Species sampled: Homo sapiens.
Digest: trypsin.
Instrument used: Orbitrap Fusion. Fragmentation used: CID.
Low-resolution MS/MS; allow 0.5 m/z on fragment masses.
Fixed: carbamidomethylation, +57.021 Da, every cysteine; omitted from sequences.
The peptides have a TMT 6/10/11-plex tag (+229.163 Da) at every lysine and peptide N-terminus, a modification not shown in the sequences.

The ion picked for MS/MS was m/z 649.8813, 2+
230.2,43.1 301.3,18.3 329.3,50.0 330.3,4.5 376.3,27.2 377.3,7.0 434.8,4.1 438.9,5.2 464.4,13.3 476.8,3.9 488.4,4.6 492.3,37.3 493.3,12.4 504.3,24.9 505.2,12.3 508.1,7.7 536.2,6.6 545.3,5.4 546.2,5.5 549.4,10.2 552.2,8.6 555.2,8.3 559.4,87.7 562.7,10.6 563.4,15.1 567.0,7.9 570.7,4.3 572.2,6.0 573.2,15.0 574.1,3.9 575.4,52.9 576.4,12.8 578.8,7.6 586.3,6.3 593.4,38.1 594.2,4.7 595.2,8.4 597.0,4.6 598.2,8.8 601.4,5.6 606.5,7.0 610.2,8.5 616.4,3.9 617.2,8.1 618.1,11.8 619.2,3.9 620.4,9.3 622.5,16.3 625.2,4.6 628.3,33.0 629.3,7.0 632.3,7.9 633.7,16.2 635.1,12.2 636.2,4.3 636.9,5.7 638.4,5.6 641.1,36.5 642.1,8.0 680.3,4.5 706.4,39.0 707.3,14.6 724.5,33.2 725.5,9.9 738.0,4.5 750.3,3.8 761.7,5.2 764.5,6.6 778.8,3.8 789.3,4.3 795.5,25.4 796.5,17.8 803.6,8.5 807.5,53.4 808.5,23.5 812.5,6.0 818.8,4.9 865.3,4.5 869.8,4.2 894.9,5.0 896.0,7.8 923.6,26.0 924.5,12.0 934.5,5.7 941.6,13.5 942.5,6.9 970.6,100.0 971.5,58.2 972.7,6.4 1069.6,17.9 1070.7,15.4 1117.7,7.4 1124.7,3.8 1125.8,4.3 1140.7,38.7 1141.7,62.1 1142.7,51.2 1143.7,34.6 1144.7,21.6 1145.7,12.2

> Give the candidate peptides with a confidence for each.
1) VYTMAQK - 99%

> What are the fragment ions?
{"y1+": 376.3, "y2+": 504.3, "y3+": 575.4, "y4+": 706.4, "y5+": 807.5, "y6+": 970.6, "b1+": 329.3, "b2+": 492.3, "b3+": 593.4, "b4+": 724.5, "b5+": 795.5, "b6+": 923.6, "a1+": 301.3, "a2+": 464.4, "parent-H2O++": 641.1, "y1+ isotope": 377.3, "b2+ isotope": 493.3, "y3+ isotope": 576.4, "y4+ isotope": 707.3, "b4+ isotope": 725.5, "y5+ isotope": 808.5, "b6+ isotope": 924.5, "y6+ isotope": 971.5}